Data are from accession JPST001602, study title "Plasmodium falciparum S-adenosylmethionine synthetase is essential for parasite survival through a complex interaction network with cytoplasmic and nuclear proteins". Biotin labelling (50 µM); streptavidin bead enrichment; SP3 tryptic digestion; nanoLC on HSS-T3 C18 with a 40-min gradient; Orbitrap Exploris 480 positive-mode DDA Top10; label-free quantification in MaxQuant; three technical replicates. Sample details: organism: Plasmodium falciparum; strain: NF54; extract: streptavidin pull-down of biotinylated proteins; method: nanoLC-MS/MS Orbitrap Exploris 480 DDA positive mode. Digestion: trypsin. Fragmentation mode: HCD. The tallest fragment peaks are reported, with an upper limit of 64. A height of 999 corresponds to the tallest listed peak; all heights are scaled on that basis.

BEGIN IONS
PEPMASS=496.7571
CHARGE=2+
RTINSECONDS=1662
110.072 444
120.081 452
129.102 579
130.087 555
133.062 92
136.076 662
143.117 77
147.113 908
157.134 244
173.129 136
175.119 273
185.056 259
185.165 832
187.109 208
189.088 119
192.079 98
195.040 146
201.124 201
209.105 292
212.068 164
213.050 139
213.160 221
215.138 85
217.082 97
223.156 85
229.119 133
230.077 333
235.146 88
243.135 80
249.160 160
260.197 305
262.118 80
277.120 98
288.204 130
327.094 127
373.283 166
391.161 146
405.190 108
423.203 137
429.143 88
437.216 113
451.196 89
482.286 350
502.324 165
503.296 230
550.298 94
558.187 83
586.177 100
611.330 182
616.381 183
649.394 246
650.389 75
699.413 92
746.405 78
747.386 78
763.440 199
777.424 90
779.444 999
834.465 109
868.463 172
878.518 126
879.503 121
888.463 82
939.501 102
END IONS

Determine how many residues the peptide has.
Number of residues: 8.

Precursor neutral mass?
991.500 Da [(m/z − 1.00728) × 2].

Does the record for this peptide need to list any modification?
None to report.

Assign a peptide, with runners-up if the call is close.
DNNFELIK
Match probability: 99%

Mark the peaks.
147.113 [y1]; 260.197 [y2]; 373.283 [y3]; 502.324 [y4]; 649.394 [y5]; 763.440 [y6]; 230.077 [b2]; 129.102 [y1-18]; 130.087 [y1-17]; 746.405 [y6-17]; 212.068 [b2-18]; 213.050 [b2-17]; 327.094 [b3-17]; 391.161 [int(NFE)]; 120.081 [immonium F]